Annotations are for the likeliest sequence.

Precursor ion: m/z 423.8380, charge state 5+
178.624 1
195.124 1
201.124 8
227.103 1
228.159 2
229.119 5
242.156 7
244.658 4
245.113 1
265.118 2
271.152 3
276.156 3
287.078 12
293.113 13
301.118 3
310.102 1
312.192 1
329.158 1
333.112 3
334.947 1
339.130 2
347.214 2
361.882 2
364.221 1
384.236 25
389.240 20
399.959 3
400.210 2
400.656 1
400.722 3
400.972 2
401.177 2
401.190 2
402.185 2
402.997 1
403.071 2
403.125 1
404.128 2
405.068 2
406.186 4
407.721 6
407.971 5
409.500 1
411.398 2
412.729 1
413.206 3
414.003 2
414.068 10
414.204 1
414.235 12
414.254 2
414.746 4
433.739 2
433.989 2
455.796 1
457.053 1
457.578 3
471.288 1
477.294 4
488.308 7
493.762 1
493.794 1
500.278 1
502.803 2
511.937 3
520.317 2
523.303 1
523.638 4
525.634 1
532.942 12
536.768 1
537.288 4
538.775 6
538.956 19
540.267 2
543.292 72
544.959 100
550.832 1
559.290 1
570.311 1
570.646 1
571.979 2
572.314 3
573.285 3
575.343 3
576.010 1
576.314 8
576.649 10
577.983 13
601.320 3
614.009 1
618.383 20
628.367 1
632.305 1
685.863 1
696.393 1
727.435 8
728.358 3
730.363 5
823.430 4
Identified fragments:
195.124	y3++
201.124	internal-TV
229.119	internal-VE
242.156	b4++
244.658	y4++
271.152	b2
276.156	y2
329.158	internal-RDG
347.214	b9+++
384.236	b3
389.240	y3
455.796	b8++
488.308	y4
500.278	b13+++
511.937	y13+++
520.317	b9++
538.775	y9++
543.292	b14+++
544.959	y14+++
576.314	b15+++
576.649	b15+++ isotope
577.983	y15+++
614.009	b16+++
Candidates:
1) RNIVVKTVEMRDGEVIKE, probability 99%
Calculated monoisotopic mass: 2114.1518 Da
Intensity explained: 54%
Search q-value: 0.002
Organism: Homo sapiens
Residues the ladder does not order: R1-N2, K6-V8, M10-G13, K17-E18

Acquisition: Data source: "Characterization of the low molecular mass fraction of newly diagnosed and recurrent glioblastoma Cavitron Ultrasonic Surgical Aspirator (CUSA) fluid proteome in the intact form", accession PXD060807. Sample from Homo sapiens. The sample: material: CUSA fluid from tumor core; clinical group: newly diagnosed glioblastoma; extract: <10 kDa filtrate, intact peptides (FASP); pooling: pooled across patients. No protease step here; the peptides were measured undigested. Run on LTQ Orbitrap Elite.